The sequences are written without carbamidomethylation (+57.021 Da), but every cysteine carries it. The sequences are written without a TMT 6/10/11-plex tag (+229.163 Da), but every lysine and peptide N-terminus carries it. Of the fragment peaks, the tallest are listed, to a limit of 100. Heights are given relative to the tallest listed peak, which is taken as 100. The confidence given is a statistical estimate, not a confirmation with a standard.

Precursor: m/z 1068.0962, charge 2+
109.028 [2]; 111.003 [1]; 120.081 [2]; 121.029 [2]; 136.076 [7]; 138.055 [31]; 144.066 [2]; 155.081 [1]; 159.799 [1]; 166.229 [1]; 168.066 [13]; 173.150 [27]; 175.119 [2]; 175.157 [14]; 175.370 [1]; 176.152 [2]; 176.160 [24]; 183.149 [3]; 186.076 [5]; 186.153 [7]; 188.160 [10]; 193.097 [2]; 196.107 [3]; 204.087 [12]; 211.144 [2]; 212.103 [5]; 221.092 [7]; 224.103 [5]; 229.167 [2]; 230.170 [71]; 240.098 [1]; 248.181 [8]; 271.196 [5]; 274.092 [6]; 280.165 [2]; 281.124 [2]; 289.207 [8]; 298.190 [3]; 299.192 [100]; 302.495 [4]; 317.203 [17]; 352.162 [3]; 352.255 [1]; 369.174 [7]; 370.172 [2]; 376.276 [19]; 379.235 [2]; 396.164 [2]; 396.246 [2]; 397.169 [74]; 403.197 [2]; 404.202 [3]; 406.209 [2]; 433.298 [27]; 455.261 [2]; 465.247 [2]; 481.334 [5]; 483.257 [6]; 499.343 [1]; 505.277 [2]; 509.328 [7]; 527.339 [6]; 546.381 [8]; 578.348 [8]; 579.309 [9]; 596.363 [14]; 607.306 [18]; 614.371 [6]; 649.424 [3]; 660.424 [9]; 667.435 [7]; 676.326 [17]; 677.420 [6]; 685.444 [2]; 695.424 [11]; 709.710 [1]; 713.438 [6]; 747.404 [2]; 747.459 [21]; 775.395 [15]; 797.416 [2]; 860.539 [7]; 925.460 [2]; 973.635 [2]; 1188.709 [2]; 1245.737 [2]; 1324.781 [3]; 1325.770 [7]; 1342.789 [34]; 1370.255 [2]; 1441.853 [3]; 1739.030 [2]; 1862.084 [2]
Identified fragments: 212.103 = int PGG | 230.170 = tag ion | 369.174 = a1+ | 370.172 = int PGGSA | 376.276 = y1+ | 396.246 = b2-H3PO4+ | 397.169 = b1+ | 433.298 = y2+ | 483.257 = int PGGSAL | 509.328 = b3-H3PO4+ | 546.381 = y3+ | 579.309 = a3+ | 596.363 = b4-H3PO4+ | 607.306 = b3+ | 614.371 = y11-H2O++ | 660.424 = y4+ | 676.326 = b4-H2O+ | 695.424 = b5-H3PO4+ | 747.459 = y5+ | 775.395 = b5-H2O+ | 860.539 = y6+ | 1188.709 = y10+ | 1245.737 = y11+ | 1324.781 = y12-H2O+ | 1325.770 = y12-NH3+ | 1342.789 = y12+ | 1441.853 = y13+ | 1739.030 = y16+
Top candidate: S[+79.9663]PISVPGGSALISNLGK
Estimated confidence: firm
Close rivals: none close
Modified residues: phosphorylation on S1
Chemical formula: C86[13C]8H162N21[15N]2O30P
Error: -1.2 ppm
Intensity explained: 49%
Bond coverage: 12 of 16
Precursor neutral mass: 2134.178 Da

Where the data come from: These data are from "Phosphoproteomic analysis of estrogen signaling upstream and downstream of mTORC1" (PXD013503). Sample organism: Homo sapiens. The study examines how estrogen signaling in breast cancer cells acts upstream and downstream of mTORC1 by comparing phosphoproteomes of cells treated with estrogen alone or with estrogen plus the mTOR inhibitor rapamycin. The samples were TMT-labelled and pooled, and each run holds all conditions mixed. The sample: strain: MCF-7; material: cells; mixed conditions: estrogen; estrogen plus rapamycin. Instrument = Q Exactive.